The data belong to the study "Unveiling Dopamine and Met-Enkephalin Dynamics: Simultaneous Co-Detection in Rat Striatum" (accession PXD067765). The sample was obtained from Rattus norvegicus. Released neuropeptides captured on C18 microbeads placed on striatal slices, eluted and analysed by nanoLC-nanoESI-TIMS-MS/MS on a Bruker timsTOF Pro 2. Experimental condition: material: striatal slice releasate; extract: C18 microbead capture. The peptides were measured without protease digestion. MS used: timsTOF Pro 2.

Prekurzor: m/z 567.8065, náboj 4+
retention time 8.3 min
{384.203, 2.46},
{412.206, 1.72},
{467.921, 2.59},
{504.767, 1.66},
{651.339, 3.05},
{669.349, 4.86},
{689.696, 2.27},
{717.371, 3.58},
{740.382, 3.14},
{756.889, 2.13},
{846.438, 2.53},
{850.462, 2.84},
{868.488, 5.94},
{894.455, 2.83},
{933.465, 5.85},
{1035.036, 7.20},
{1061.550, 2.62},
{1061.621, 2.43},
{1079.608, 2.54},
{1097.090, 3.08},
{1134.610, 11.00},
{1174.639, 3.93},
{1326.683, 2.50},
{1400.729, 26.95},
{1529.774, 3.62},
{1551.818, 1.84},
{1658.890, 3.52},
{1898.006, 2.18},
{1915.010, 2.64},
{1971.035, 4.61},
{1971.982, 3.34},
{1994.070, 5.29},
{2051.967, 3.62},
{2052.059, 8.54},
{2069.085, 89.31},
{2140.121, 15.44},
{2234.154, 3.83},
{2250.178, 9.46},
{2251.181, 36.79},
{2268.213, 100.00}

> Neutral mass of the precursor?
Subtract 1.00728 from the m/z and multiply the result by 4: 2267.197 Da.

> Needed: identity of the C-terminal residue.
Glycine, G.

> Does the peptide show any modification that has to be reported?
No reportable modification.

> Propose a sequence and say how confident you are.
- KAPGKEKEPELKSETRQQKG, probability 0.99

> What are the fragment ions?
669.35: internal PGKEKE | 756.89: y13-NH3 2+ | 846.44: y7 | 850.46: b8-H2O | 868.49: b8 | 933.47: y8 | 1035.04: y18 2+ | 1061.55: y9 | 1097.09: b19 2+ | 1134.61: parent 2+ | 1174.64: y10 | 1400.73: y12 | 1529.77: y13 | 1551.82: b14 | 1898.01: y16-NH3 | 1915.01: y16 | 1971.98: y17 | 2052.06: y18-NH3 | 2069.09: y18 | 2140.12: y19 | 2268.21: parent

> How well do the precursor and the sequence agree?
The calculated value is m/z 567.8131, and the resulting error is -11.7 ppm.

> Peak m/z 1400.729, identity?
The signal at m/z 1400.729 is annotated y12: the last 12 residues (PELKSETRQQKG), charge 1+.

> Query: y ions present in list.
y7, y8, y9, y10, y12, y13, y16, y17, y18 and y19.

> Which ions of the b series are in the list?
b8, b14 and b19.